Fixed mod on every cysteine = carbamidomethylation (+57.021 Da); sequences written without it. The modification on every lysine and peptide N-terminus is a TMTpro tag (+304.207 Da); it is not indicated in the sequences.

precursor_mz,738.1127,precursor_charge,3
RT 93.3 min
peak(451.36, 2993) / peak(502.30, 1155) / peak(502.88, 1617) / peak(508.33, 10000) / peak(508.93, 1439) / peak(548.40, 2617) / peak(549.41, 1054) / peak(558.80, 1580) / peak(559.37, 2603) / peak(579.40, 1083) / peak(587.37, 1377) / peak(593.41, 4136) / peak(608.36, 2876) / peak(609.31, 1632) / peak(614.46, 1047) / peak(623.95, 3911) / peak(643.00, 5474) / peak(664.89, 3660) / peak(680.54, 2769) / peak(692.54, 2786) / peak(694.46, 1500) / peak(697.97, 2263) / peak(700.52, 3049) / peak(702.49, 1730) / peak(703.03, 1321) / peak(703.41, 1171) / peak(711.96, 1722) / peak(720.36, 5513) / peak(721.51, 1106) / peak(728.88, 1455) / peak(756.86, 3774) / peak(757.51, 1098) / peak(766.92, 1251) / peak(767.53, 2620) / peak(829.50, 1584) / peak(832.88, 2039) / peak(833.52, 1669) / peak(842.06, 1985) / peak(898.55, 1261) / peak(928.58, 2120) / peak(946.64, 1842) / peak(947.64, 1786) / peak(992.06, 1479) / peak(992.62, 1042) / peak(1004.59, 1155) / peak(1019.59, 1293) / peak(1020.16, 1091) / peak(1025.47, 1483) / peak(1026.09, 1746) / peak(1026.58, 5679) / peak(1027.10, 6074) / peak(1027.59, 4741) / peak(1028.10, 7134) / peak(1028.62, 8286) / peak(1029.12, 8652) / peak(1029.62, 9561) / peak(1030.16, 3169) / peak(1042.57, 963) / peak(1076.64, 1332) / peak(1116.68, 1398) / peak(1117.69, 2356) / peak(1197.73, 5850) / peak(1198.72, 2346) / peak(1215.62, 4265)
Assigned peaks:
ion	m/z
y5	587.37
y6	700.52
y7	829.50
y8	928.58
y11	1197.73
b3^2	508.33
b5^2	593.41
b6^2	643.00
b7^2	692.54
b8^2	756.86
b10^2	842.06
b11^2	898.55
b13^2	1019.59
y11 iso1	1198.72
Hits:
1. KYDGLVVEIGLLER (99%)
Modifications: only the fixed ones
Molecular formula: C89[13C]14H172N20[15N]4O28
Error: +1.7 ppm
Source protein: ATPase involved in DNA repair (KY5_1296, A0A291Q4B5)
Position in protein: 45-58
Neutral mass: 2211.316 Da

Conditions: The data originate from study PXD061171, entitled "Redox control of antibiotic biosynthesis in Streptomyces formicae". Taxon: Streptomyces formicae. The sample: material: whole-cell biomass; medium: SFM agar; time: 5 days growth. Cleavage enzyme: trypsin. Tandem mass spectra were obtained on Orbitrap Eclipse by means of CID fragmentation. MS2 resolution: low (0.5 m/z tolerance).